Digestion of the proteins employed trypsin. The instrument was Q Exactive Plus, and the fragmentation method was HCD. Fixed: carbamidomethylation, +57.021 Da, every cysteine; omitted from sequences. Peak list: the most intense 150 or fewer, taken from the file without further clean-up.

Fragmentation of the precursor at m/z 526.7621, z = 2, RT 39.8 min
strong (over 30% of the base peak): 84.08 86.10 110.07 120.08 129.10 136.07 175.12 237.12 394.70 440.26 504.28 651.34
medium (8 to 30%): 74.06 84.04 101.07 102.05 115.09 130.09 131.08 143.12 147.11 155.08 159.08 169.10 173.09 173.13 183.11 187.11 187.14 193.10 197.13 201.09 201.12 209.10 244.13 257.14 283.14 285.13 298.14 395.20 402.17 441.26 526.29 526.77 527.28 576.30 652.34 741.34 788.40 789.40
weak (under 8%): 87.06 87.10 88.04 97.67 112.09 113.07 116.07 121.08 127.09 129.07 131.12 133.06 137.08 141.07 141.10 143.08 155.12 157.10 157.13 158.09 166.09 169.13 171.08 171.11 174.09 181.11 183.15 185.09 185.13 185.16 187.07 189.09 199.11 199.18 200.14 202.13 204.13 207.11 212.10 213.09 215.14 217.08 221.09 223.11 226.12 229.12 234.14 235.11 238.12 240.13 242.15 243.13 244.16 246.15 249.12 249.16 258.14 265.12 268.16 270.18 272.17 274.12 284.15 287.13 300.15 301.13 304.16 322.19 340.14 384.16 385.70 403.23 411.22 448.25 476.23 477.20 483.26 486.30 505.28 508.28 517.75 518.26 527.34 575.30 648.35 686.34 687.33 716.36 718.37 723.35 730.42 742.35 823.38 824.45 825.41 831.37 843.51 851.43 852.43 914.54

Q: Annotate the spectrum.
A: 175.12 = y1, 304.16 = y2, 403.23 = y3, 504.28 = y4, 651.34 = y5, 788.40 = y6, 394.70 = y6^2, 476.23 = y7^2, 265.12 = b2, 402.17 = b3, 158.09 = y1-17, 287.13 = y2-17, 244.13 = y4-17^2, 385.70 = y6-18^2, 384.16 = b3-18, 74.06 = a1, 237.12 = a2, 517.75 = precursor-18^2, 110.07 = imm. H, 112.09 = imm. R-17, 120.08 = imm. F, 136.07 = imm. Y, 121.08 = imm. F 13C, 137.08 = imm. Y 13C, 238.12 = a2 13C, 395.20 = y6^2 13C, 505.28 = y4 13C, 518.26 = precursor-18^2 13C, 652.34 = y5 13C, 789.40 = y6 13C

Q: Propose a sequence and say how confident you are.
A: TYHFTVQ[Deamidated]R
P(correct): 98%

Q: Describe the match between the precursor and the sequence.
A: Computed m/z 526.7616, giving +0.9 ppm error.